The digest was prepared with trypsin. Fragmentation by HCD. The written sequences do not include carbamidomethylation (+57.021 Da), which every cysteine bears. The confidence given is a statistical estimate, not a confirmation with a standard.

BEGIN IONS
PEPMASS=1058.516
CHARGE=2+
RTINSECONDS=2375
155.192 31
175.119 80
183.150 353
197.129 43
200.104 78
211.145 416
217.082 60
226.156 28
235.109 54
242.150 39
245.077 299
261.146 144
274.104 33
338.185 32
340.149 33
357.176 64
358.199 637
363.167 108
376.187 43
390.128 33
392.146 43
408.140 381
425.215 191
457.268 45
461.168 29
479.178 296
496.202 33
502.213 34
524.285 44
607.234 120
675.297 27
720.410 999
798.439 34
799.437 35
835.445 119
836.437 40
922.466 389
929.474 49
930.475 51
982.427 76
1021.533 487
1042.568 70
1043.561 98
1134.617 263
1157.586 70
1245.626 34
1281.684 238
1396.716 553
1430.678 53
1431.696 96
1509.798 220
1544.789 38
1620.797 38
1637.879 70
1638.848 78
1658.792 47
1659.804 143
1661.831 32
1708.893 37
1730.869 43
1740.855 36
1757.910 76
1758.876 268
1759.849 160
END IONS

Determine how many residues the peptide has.
18 residues long.

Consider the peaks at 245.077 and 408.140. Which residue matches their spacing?
Peak-to-peak difference 163.063; matches tyrosine (Y), residue mass 163.063.

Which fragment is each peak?
m/z 175.119: y1
m/z 197.129: int(PV)
m/z 200.104: int(AQ)
m/z 217.082: a2
m/z 235.109: int(YA)
m/z 242.150: int(QI)
m/z 245.077: b2
m/z 338.185: y2
m/z 357.176: int(QID)
m/z 363.167: int(YAQ)
m/z 376.187: int(IDF)
m/z 390.128: b3-H2O
m/z 408.140: b3
m/z 425.215: y3
m/z 461.168: b4-H2O
m/z 479.178: b4
m/z 524.285: y4
m/z 607.234: b5
m/z 720.410: y6
m/z 922.466: y8
m/z 982.427: b8
m/z 1021.533: y9
m/z 1134.617: y10
m/z 1281.684: y11
m/z 1396.716: y12
m/z 1509.798: y13
m/z 1708.893: y15

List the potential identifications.
DEYAQIDFIVSDPVVSYR
Certainty: firm, 99%
Likely co-fragmented peptide: KPTTIQEMIDSGEIDVPLE/2 at m/z 1058.03, with b2 226.156, y2 261.146, y3 358.199, y4 457.268, b7 798.439, b8 929.474, b9 1042.568, b10 1157.586, b13 1430.678, b15 1658.792